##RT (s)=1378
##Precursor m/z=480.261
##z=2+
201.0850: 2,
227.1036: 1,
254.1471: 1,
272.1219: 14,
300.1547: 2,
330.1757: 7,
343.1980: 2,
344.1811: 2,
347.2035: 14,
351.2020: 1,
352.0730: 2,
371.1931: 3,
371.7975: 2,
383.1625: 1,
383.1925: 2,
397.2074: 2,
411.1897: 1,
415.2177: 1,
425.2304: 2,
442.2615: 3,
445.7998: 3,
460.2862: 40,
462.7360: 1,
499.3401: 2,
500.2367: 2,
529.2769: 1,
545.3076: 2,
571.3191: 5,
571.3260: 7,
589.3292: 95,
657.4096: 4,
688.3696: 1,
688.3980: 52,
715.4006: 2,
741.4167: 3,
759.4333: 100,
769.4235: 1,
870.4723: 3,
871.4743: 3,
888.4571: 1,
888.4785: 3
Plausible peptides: {"AEAVELTAR": "99%"}
PTMs: none | Calculated monoisotopic mass: 958.5084 Da | Bonds covered: 6 of 8 | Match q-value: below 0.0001 | Source protein: Glutathione synthetase (gshB, Q9ABS9) | Residues: 242-250 | Observed mass: 958.507 Da
Ions assigned: b2+ 201.0850 | b3+ 272.1219 | int EAV 300.1547 | y3-NH3+ 330.1757 | a4+ 343.1980 | int ELT 344.1811 | y3+ 347.2035 | b4+ 371.1931 | int ELTA 415.2177 | y4+ 460.2862 | b5+ 500.2367 | y5-H2O+ 571.3191 | y5+ 589.3292 | y6+ 688.3980 | y7-H2O+ 741.4167 | y7+ 759.4333 | y8-H2O+ 870.4723 | y8+ 888.4785

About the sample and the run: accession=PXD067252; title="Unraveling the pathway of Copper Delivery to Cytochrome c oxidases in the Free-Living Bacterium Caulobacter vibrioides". The sample material stems from Caulobacter vibrioides NA1000. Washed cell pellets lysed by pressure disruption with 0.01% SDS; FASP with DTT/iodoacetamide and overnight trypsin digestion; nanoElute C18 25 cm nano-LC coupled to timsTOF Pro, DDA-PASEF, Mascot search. Conditions of this sample: strain: NA1000; material: whole cells. Protein cleavage by trypsin. Which instrument? timsTOF Pro.